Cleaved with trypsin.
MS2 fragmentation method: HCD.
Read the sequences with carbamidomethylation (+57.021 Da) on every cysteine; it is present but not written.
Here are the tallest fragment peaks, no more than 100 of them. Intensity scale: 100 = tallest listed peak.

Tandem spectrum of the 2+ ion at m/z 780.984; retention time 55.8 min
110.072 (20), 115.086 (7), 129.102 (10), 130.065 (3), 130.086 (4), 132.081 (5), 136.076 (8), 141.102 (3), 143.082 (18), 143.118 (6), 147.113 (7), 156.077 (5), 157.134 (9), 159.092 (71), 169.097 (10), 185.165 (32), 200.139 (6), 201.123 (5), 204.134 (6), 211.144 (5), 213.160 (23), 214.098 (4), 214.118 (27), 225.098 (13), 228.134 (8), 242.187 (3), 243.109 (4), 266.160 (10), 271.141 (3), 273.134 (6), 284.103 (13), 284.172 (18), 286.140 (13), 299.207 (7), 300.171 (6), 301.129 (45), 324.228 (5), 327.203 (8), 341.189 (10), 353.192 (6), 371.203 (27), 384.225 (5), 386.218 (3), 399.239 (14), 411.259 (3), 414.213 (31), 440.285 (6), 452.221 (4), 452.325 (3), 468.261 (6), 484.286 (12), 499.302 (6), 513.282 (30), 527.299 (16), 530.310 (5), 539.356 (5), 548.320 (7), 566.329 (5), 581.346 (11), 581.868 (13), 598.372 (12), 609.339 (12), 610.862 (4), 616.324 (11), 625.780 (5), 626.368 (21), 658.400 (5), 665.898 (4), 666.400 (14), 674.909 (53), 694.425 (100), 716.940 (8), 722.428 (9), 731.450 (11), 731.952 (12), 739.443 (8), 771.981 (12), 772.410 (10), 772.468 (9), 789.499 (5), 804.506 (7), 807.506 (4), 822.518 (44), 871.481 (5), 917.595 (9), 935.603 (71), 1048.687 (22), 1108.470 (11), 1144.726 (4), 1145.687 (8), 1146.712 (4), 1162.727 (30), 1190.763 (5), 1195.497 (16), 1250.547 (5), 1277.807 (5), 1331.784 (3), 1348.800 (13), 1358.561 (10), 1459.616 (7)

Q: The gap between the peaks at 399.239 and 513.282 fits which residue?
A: With a residue mass of 114.043, asparagine (N) matches the gap of 114.043.

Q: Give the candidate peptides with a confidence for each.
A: VLWNILKPLISHK
Confidence: confident, 99%

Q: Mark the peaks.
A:
694.43,y6
159.09,imm W
935.60,y8
674.91,y11 2+
301.13,internal WN
822.52,y7
185.17,a2
414.21,internal LWN
1162.73,y10
513.28,b4
371.20,y3
213.16,b2
1048.69,y9
626.37,b5
110.07,imm H
284.17,y2
527.30,internal LWNI
399.24,b3
666.40,y11-NH3 2+
225.10,internal SH
1348.80,y11
581.87,y10 2+
771.98,precursor-H2O 2+
609.34,b5-NH3
731.95,y12 2+ 13C
598.37,a5
484.29,y4
731.45,y12 2+
129.10,y1-H2O
266.16,y2-H2O
772.47,precursor-NH3 2+
722.43,b6-NH3
917.60,y8-H2O
739.44,b6
228.13,internal NI
548.32,internal PLISH
804.51,y7-H2O
147.11,y1
300.17,internal LW
353.19,y3-H2O
200.14,internal NI-CO
273.13,internal WN-CO
324.23,internal PLI
1190.76,b10
201.12,internal IS
1277.81,b11
211.14,internal PL
130.09,y1-NH3
1144.73,y10-H2O
665.90,y11-H2O 2+
242.19,internal LK
411.26,internal PLIS
452.33,internal ILKP
1331.78,y11-NH3

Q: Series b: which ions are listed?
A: b2, b3, b4, b5, b6, b10 and b11.

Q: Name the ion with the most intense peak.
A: The signal at m/z 694.425 corresponds to y6, namely the last 6 residues (PLISHK), charge 1+.

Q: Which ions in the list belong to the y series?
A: y1, y2, y3, y4, y6, y7, y8, y9, y10, y11 and y12.